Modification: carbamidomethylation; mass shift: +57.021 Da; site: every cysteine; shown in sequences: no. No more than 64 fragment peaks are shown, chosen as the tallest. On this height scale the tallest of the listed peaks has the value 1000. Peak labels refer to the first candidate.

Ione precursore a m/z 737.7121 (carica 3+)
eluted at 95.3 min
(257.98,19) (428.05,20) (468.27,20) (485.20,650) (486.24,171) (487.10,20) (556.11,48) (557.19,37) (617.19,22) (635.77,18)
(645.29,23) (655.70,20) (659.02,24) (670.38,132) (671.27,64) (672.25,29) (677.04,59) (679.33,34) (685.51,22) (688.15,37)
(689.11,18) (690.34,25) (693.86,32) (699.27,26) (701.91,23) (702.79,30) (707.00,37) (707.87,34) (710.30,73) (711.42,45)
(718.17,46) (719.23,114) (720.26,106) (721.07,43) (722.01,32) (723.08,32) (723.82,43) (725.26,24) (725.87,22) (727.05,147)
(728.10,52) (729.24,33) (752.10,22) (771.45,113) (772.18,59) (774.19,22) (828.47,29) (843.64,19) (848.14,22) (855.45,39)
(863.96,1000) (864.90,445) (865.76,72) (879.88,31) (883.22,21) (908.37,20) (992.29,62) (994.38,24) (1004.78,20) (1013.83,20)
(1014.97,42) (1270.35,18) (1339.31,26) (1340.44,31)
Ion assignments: b16²⁺ = 863.96; y4 = 485.20; y4 13C = 486.24; b13-H2O²⁺ = 727.05; y6 or b12-H2O²⁺ = 670.38; b14²⁺ = 771.45; b9 = 992.29; y5 = 556.11; b12²⁺ = 679.33; b15²⁺ = 828.47; b6 = 617.19; y18²⁺ = 1013.83
Rank 1: AIGFIDMMIDYSIANAPLQK
Confidence: very strong
Mods: none
Formula: C100H159N23O29S2
Calculated mass: 2210.1115 Da
Precursor mass error: +1.3 ppm
Explained intensity: 52%
Backbone bonds with an ion: 7 of 19
Residues the ladder does not order: A1-I2, G3-D6, M7-I9, D10-S12, I13-A14, P17-K20

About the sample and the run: The proteins underwent trypsin digestion. Fragmentation type: CID. Fragments were measured at unit resolution, so match them within 0.5 m/z.